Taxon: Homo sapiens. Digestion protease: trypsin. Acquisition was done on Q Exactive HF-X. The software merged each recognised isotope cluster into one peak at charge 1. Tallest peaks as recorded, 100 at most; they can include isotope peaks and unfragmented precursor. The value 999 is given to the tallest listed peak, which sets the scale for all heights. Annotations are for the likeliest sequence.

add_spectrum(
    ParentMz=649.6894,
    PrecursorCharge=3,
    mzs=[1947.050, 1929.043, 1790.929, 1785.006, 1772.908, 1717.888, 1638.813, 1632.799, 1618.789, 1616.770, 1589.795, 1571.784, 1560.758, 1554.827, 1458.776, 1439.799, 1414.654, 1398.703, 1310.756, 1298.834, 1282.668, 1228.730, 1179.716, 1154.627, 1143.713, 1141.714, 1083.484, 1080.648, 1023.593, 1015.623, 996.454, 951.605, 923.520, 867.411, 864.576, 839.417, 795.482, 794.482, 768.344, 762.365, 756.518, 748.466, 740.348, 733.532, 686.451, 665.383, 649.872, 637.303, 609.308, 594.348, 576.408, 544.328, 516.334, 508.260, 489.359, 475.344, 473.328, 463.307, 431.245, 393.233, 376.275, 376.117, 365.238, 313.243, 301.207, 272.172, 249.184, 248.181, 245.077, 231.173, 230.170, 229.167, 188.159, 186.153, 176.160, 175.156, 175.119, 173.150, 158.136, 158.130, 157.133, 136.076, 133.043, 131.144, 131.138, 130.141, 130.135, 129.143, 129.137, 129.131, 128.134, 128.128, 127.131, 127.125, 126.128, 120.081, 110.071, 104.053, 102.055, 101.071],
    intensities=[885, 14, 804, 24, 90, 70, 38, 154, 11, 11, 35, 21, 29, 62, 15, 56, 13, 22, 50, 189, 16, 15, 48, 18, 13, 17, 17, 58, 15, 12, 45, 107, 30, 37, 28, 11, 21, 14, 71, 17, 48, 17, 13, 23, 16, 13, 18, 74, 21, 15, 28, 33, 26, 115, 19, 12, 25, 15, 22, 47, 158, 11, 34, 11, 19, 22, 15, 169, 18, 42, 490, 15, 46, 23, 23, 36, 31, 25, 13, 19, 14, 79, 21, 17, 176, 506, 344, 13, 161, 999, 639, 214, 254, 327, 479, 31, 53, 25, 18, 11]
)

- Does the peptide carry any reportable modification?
  Yep: a TMT 6/10/11-plex tag on the N-terminus, a TMT 6/10/11-plex tag on K9 and a TMT 6/10/11-plex tag on K10.

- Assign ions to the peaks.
  - 376.275: y1+
- 733.532: y2+
- 864.576: y3+
- 951.605: y4+
- 1080.648: y5+
- 1179.716: y6+
- 1310.756: y7+
- 1439.799: y8+
- 1554.827: y9+
- 393.233: b1+
- 508.260: b2+
- 637.303: b3+
- 768.344: b4+
- 867.411: b5+
- 996.454: b6+
- 1083.484: b7+
- 1571.784: b9+
- 365.238: a1+
- 609.308: a3+
- 740.348: a4+
- 839.417: a5+
- 1947.050: precursor+
- 376.117: internal DEM
- 102.055: imm. E
- 104.053: imm. M
- 136.076: imm. Y
- 230.170: cleaved tag
- 126.128: reporter
- 127.125: reporter
- 127.131: reporter
- 128.128: reporter
- 128.134: reporter
- 129.131: reporter
- 129.137: reporter
- 129.143: reporter
- 130.135: reporter
- 130.141: reporter
- 131.138: reporter
- 131.144: reporter
- 231.173: cleaved tag M+1

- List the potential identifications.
  1. (tmt)-YDEMVESMK(tmt)K(tmt)	firm, 99%

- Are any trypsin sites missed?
  Missed cleavage count: 1; located after K9.

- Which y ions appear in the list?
  y1, y2, y3, y4, y5, y6, y7, y8 and y9.

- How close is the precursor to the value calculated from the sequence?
  Using the theoretical m/z of 649.6893, one obtains an error of +0.1 ppm.